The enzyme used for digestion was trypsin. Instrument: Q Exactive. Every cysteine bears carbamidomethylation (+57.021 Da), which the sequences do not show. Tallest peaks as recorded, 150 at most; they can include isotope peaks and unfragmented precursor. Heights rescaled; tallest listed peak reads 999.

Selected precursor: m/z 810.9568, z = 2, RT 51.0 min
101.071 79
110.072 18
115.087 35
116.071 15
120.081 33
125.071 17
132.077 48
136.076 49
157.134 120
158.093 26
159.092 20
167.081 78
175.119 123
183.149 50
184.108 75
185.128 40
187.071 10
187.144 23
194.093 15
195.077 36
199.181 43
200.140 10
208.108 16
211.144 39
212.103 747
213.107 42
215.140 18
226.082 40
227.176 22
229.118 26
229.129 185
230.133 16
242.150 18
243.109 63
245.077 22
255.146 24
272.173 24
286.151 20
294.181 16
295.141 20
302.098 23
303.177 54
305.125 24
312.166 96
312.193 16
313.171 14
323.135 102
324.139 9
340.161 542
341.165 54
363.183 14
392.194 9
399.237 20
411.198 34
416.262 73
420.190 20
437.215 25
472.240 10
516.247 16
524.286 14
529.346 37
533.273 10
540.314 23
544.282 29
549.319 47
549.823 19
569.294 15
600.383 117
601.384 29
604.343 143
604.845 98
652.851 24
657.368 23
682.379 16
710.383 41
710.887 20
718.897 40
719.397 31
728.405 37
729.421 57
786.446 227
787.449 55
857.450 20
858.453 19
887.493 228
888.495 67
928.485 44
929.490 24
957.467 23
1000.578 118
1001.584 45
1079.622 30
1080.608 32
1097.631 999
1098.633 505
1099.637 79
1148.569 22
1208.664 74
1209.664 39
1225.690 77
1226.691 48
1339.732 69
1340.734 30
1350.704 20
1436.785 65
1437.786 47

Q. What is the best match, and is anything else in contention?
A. AIPNQPLTGEALLQR, probability 99%

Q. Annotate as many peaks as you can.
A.
| m/z | ion |
|---|---|
| 175.12 | y1 |
| 303.18 | y2 |
| 416.26 | y3 |
| 529.35 | y4 |
| 600.38 | y5 |
| 729.42 | y6 |
| 786.45 | y7 |
| 887.49 | y8 |
| 1000.58 | y9 |
| 1097.63 | y10 |
| 549.32 | y10++ |
| 1225.69 | y11 |
| 1339.73 | y12 |
| 1436.79 | y13 |
| 718.90 | y13++ |
| 185.13 | b2 |
| 524.29 | b5 |
| 158.09 | y1-NH3 |
| 286.15 | y2-NH3 |
| 399.24 | y3-NH3 |
| 1079.62 | y10-H2O |
| 1080.61 | y10-NH3 |
| 540.31 | y10-H2O++ |
| 1208.66 | y11-NH3 |
| 604.34 | y11-H2O++ |
| 710.38 | y13-NH3++ |
| 157.13 | a2 |
| 183.15 | internal IP-CO |
| 184.11 | internal PN-CO |
| 187.07 | internal GE |
| 187.14 | internal LT-CO |
| 211.14 | internal IP |
| 212.10 | internal PN |
| 215.14 | internal LT |
| 242.15 | internal LQ |
| 243.11 | internal NQ |
| 294.18 | internal PLT-H2O |
| 312.19 | internal PLT |
| 340.16 | internal PNQ |
| 437.22 | internal PNQP |
| 569.29 | internal PLTGEA |
| 101.07 | imm(Q) |
| 213.11 | internal PN M+1 |
| 341.17 | internal PNQ M+1 |
| 549.82 | y10++ M+1 |
| 601.38 | y5 M+1 |
| 604.85 | y11-H2O++ M+1 |
| 710.89 | y13-NH3++ M+1 |
| 719.40 | y13++ M+1 |
| 787.45 | y7 M+1 |
| 888.50 | y8 M+1 |
| 1001.58 | y9 M+1 |
| 1098.63 | y10 M+1 |
| 1099.64 | y10 M+2 |
| 1209.66 | y11-NH3 M+1 |
| 1226.69 | y11 M+1 |
| 1340.73 | y12 M+1 |
| 1437.79 | y13 M+1 |
Probable co-eluting peptide: LLDEGYAEAITGNPR, charge 2, m/z 809.91; its peaks: b2 227.18, y2 272.17, y5 544.28, y6 657.37, y7 728.41, y8 857.45, y9 928.49, y11 1148.57